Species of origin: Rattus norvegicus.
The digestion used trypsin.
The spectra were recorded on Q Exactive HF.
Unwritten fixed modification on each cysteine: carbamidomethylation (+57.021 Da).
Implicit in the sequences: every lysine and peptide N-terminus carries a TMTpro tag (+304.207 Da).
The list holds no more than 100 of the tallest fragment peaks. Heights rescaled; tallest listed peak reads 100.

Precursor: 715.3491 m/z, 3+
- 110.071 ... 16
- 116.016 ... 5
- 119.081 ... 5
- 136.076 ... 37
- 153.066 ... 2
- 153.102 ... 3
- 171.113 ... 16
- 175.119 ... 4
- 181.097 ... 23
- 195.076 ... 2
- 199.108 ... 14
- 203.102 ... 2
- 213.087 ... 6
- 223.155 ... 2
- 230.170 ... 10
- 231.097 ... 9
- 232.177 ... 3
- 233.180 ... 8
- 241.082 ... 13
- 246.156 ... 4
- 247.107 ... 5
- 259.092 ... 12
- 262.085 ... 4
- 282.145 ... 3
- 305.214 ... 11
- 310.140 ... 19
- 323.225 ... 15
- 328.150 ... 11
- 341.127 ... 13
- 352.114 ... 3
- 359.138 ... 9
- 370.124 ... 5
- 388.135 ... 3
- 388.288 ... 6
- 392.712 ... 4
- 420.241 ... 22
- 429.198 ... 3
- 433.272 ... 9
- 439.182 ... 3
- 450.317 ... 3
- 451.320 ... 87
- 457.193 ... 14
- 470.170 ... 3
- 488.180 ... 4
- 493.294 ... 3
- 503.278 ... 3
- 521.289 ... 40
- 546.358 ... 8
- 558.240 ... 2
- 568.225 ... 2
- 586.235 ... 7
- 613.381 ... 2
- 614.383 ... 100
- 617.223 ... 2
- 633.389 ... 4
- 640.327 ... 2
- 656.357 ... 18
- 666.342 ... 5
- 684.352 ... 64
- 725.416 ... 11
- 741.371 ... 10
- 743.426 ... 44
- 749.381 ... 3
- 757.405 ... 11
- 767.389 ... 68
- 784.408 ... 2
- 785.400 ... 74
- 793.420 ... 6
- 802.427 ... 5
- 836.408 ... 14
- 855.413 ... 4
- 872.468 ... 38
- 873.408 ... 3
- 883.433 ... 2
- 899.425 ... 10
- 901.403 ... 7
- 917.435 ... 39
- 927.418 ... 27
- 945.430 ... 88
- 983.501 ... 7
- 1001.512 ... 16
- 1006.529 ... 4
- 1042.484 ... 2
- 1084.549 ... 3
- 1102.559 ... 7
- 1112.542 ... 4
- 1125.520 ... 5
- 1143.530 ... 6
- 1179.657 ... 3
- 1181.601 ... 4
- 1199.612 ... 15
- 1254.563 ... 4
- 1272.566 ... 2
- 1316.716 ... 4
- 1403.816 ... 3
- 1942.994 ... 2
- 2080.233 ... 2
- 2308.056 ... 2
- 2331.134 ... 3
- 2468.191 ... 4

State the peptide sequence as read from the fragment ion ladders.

The precursor at m/z 715.3491 with charge 3+ has a neutral mass of 2143.025 Da.

From a start of water plus a proton (19.018), the y ions read from the C-terminal end:
y1 451.320: +432.302 = K(+304.21)
y2 614.383: +163.063 = Y
y3 743.426: +129.043 = E
y4 872.468: +129.042 = E
y5 1001.512: +129.044 = E
y6 1102.559: +101.047 = T
y7 1199.612: +97.053 = P
Subtracting the last y ion from MH+: 944.42 = a stretch of undetermined residues

With a proton (1.007) as the starting point, the b ladder from the N-terminus reads:
b1 420.241: +419.234 = D with the terminal +304.21
b2 521.289: +101.048 = T
b3 684.352: +163.063 = Y
b4 785.400: +101.048 = T
b5 945.430: +160.030 = C(+57.02)
b6 1042.484: +97.054 = P
b7 1143.530: +101.046 = T
b8 1272.566: +129.036 = E

Peptide matched to the spectrum: DTYTCPTEEEYK, computed mass 2143.028 Da.

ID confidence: near certain, 99%
Ions assigned:
y1	451.320
y2	614.383
y3	743.426
y4	872.468
y5	1001.512
y6	1102.559
y7	1199.612
b1	420.241
b2	521.289
b3	684.352
b4	785.400
b5	945.430
b6	1042.484
b7	1143.530
b8	1272.566
y3-H2O	725.416
y5-H2O	983.501
y6-H2O	1084.549
y7-H2O	1181.601
b2-H2O	503.278
b3-H2O	666.342
b4-H2O	767.389
b5-H2O	927.418
b7-H2O	1125.520
b8-H2O	1254.563
a2	493.294
a3	656.357
a4	757.405
a5	917.435
int PT-CO	171.113
int PT-H2O	181.097
int PT	199.108
int TE-CO	203.102
int TE-H2O	213.087
int TE	231.097
int EE-H2O	241.082
int EE	259.092
int TC	262.085
int PTE-H2O	310.140
int PTE	328.150
int TCP-H2O	341.127
int TCP	359.138
int EEE-H2O	370.124
int EEE	388.135
int PTEE	457.193
int CPTE	488.180
int PTEEE	586.235
immonium Y	136.076
cleaved tag	305.214